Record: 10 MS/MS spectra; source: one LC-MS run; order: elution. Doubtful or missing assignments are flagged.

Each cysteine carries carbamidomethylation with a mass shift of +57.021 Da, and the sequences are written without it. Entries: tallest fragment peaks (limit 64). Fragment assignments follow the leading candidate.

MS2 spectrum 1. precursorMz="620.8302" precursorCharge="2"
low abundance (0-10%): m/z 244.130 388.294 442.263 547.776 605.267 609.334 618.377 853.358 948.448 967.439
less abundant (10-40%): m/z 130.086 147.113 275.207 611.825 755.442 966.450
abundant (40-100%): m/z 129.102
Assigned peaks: 147.11 y1, 275.21 y2, 388.29 y3, 618.38 y5, 755.44 y6, 853.36 b7, 966.45 b8, 547.78 b9^2, 129.10 y1-H2O, 130.09 y1-NH3, 605.27 b5-H2O, 948.45 b8-H2O, 611.83 parent-H2O^2, 244.13 internal DK
Likeliest peptide: [Acetyl]-AEDKHTEIKK
How sure: confident, 99%
Competing matches: none close
Matched intensity: 93%; Cleavages seen: 5 of 9; Species: Nasonia vitripennis; Observed mass: 1239.646 Da; Order not fixed by the main ion series: A1-K4, T6-E7

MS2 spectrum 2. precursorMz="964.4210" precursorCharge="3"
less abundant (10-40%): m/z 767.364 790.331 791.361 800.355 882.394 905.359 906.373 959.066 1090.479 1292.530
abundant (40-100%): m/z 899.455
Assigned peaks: 791.36 y8, 1090.48 y11, 1292.53 y13, 767.36 y15^2, 882.39 y25^3, 790.33 b7, 905.36 b8, 800.36 b14^2
Likeliest peptide: MDSNDKVDSHNDKISDNNAGNQSSGNK
How sure: tentative, 60%
Competing matches: other (tentative, 40%)
Observed mass: 2890.241 Da

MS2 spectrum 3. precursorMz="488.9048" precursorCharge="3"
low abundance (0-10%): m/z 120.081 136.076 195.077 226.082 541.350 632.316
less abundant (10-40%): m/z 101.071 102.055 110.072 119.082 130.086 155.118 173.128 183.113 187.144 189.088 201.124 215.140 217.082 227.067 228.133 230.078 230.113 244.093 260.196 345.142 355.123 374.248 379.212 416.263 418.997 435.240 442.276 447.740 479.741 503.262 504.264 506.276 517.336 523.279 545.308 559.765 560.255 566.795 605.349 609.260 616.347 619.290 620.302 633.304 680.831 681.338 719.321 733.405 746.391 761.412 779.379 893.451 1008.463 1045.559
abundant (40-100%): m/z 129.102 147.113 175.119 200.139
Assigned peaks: 147.11 y1, 260.20 y2, 517.34 y4, 733.41 y6, 893.45 y7, 1008.46 y8, 619.29 y10^2, 228.13 b2, 129.10 y1-H2O, 130.09 y1-NH3, 559.77 y9-H2O^2, 560.26 y9-NH3^2, 200.14 a2, 345.14 internal TQD, 101.07 immonium Q, 102.06 immonium E
Likeliest peptide: NLTQDCSEEKLK
How sure: confident, 99%
Competing matches: none close
Matched intensity: 40%; Cleavages seen: 7 of 11; Observed mass: 1463.693 Da; Order not fixed by the main ion series: N1-L2, T3-Q4, S7-E8, E9-K10

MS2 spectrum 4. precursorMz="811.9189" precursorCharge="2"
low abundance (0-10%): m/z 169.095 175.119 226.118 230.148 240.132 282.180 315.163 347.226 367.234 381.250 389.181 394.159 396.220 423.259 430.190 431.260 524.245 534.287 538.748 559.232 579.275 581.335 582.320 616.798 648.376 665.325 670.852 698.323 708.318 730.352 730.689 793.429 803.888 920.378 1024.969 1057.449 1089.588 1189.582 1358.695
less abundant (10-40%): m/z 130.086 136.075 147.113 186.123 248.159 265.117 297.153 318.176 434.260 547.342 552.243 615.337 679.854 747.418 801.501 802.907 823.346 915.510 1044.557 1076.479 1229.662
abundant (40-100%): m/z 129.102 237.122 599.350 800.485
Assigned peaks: 147.11 y1, 248.16 y2, 347.23 y3, 434.26 y4, 547.34 y5, 800.49 y8, 915.51 y9, 1044.56 y10, 1229.66 y12, 615.34 y12^2, 1358.70 y13, 679.85 y13^2, 265.12 b2, 394.16 b3, 579.28 b5, 708.32 b6, 823.35 b7, 1076.48 b10, 538.75 b10^2, 1189.58 b11, 129.10 y1-H2O, 130.09 y1-NH3, 230.15 y2-H2O, 670.85 y13-H2O^2, 730.35 b14-NH3^2, 237.12 a2, 802.91 parent-H2O^2, 186.12 internal GK, 297.15 internal EGK-H2O, 315.16 internal EGK, 367.23 internal PGVI, 430.19 internal GKED, 136.08 immonium Y
Likeliest peptide: TYEGKEDPGVISVTK
How sure: confident, 99%
Competing matches: none close
Matched intensity: 66%; Cleavages seen: 10 of 14; Species: Nasonia vitripennis; Observed mass: 1621.823 Da; Order not fixed by the main ion series: T1-Y2, G4-K5, P8-V10

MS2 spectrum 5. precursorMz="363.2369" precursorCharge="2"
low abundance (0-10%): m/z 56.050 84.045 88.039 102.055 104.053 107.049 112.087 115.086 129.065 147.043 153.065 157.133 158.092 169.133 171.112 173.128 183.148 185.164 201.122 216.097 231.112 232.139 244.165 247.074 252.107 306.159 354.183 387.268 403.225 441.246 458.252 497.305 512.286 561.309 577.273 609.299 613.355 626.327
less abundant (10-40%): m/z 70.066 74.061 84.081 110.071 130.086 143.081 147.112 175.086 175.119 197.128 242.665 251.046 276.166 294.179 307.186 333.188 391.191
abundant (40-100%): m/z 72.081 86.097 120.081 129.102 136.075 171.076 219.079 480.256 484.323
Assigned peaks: 175.12 y1, 387.27 y3, 484.32 y4, 242.67 y4^2, 143.08 b2, 158.09 y1-NH3, 115.09 a2, 70.07 immonium P, 72.08 immonium V, 86.10 immonium L/I, 112.09 immonium R-NH3
Likeliest peptide: AAVPVLR
How sure: fairly confident, 95%
Competing matches: none close
Matched intensity: 30%; Cleavages seen: 4 of 6; Species: Nasonia vitripennis; Observed mass: 724.459 Da; Order not fixed by the main ion series: V5-L6

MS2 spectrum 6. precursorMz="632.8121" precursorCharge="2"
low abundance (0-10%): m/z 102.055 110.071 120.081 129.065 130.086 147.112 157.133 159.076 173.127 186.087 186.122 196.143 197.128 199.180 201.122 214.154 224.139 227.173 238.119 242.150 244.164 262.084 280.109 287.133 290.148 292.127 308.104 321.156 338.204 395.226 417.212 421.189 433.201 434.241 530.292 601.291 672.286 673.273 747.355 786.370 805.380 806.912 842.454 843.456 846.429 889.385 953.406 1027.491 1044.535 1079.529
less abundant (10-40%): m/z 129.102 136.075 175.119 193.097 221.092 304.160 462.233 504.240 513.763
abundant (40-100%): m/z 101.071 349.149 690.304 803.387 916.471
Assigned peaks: 175.12 y1, 304.16 y2, 433.20 y3, 504.24 y4, 690.30 y6, 803.39 y7, 916.47 y8, 1044.54 y9, 221.09 b2, 349.15 b3, 462.23 b4, 287.13 y2-NH3, 673.27 y6-NH3, 513.76 y9-H2O^2, 193.10 a2, 321.16 a3, 434.24 a4, 199.18 internal IL-CO, 214.15 internal QI-CO, 227.17 internal IL, 242.15 internal QI, 292.13 internal YQ, 101.07 immonium Q, 102.06 immonium E, 136.08 immonium Y
Likeliest peptide: GYQILGEAEER
How sure: confident, 99%
Competing matches: none close
Matched intensity: 77%; Cleavages seen: 8 of 10; Species: Nasonia vitripennis; Observed mass: 1263.610 Da; Order not fixed by the main ion series: G1-Y2, G6-E7

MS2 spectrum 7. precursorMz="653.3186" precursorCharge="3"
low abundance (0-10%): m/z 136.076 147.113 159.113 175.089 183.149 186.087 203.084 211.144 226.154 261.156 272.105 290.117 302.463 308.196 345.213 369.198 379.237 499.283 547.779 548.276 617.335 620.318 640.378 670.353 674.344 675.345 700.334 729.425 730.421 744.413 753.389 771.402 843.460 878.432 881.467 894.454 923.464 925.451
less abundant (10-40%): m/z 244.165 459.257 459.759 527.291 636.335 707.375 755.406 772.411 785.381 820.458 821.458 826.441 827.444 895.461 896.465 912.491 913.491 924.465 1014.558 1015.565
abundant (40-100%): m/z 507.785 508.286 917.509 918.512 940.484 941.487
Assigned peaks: 369.20 y3, 744.41 y6, 881.47 y7, 620.32 y11^2, 700.33 y12^2, 785.38 y14^2, 878.43 y16^2, 203.08 b2, 290.12 b3, 272.11 b3-H2O, 175.09 a2, 136.08 immonium Y
Likeliest peptide: MASVGICGSDVHYLVHGR
How sure: fairly confident, 90%
Competing matches: none close
Matched intensity: 8%; Cleavages seen: 8 of 17; Observed mass: 1956.934 Da; Order not fixed by the main ion series: M1-A2, G5-I6, G8-V11, Y13-V15, H16-R18
Probably mixed in: LRQEIDANPPLAGAYTPK/3 at m/z 652.02, with 147.11 y1, 244.17 y2, 345.21 y3, 527.29 b4, 636.34 y6, 640.38 b5, 707.38 y7, 755.41 b6, 820.46 y8, 826.44 b7, 917.51 y9, 940.48 b8, 1014.56 y10

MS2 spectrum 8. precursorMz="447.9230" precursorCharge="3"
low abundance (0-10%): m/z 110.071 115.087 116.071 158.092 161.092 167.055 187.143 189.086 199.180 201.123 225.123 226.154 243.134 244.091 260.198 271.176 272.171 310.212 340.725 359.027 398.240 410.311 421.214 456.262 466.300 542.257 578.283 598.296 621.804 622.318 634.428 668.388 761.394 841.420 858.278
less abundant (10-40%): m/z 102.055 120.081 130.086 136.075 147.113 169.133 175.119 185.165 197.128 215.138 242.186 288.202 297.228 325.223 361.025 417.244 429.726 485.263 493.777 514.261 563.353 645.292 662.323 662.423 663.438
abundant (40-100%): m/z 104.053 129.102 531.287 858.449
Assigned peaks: 175.12 y1, 288.20 y2, 417.24 y3, 531.29 y4, 662.32 y5, 761.39 y6, 858.45 y7, 429.73 y7^2, 493.78 y8^2, 243.13 b2, 158.09 y1-NH3, 271.18 y2-NH3, 514.26 y4-NH3, 841.42 y7-NH3, 421.21 y7-NH3^2, 485.26 y8-NH3^2, 225.12 b2-H2O, 466.30 b4-H2O, 563.35 b5-H2O, 662.42 b6-H2O, 102.06 a1, 215.14 a2, 169.13 internal PV-CO, 197.13 internal PV, 226.15 internal KP, 242.19 internal IK, 244.09 internal NE, 325.22 internal KPV, 456.26 internal KPVM, 104.05 immonium M
Likeliest peptide: ELIKPVMNELR
How sure: confident, 99%
Competing matches: none close
Matched intensity: 58%; Cleavages seen: 9 of 10; Species: Nasonia vitripennis; Observed mass: 1340.747 Da; Order not fixed by the main ion series: E1-L2

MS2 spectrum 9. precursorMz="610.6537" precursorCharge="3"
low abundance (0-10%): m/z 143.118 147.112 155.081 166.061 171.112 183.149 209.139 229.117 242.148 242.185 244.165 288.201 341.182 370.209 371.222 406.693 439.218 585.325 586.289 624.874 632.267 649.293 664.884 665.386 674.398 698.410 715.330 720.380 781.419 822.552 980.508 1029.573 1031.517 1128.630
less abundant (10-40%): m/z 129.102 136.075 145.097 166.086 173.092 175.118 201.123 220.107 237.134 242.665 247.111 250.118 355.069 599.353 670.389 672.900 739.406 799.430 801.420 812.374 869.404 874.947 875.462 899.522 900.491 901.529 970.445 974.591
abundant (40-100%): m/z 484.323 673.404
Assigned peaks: 175.12 y1, 288.20 y2, 484.32 y4, 242.67 y4^2, 599.35 y5, 670.39 y6, 799.43 y7, 242.19 b2, 371.22 b3, 585.33 b5, 698.41 b6, 1031.52 b9, 781.42 y7-H2O
Likeliest peptide: LKEVDLSDMEADPVIR
How sure: fairly confident, 90%
Competing matches: none close
Matched intensity: 29%; Cleavages seen: 10 of 15; Species: Nasonia vitripennis; Observed mass: 1828.939 Da; Order not fixed by the main ion series: L1-K2, V4-D5, S7-M9, P13-V14
Probably mixed in: NYQSVGPITGPEFYEK/3 at m/z 610.30, with 147.11 y1, 439.22 y3, 586.29 y4, 649.29 b6, 715.33 y5, 869.40 y7, 970.45 y8

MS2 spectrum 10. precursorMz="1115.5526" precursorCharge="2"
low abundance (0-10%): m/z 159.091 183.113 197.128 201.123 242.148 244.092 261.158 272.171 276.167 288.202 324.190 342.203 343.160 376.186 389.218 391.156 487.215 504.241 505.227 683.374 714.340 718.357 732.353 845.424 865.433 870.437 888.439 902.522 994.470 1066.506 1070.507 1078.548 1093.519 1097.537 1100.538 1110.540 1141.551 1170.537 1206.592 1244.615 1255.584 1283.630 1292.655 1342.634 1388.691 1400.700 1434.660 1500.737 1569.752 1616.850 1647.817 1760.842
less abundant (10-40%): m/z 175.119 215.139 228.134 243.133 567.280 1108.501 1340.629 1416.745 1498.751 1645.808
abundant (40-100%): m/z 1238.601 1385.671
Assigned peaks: 175.12 y1, 288.20 y2, 1070.51 y8, 1141.55 y9, 1238.60 y10, 1385.67 y11, 1498.75 y12, 1645.81 y13, 1760.84 y14, 243.13 b2, 342.20 b3, 732.35 b6, 845.42 b7, 324.19 b3-H2O, 567.28 b5-H2O, 714.34 b6-H2O, 215.14 a2, 228.13 internal VQ, 242.15 internal LQ, 244.09 internal QD, 261.16 internal FI, 343.16 internal VQD, 376.19 internal DFI, 504.24 internal QDFI
Likeliest peptide: ELVQDFIFPASCYMLQLR
How sure: confident, 99%
Competing matches: none close
Matched intensity: 64%; Cleavages seen: 11 of 17; Observed mass: 2229.091 Da; Order not fixed by the main ion series: E1-L2, S11-Q16

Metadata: Sample source (organism): Nasonia vitripennis. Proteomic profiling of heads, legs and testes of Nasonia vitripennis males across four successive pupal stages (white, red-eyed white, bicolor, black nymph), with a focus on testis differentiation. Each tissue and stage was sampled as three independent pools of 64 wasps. The proteins were cleaved with trypsin. Measurements were performed with Q Exactive HF as the instrument.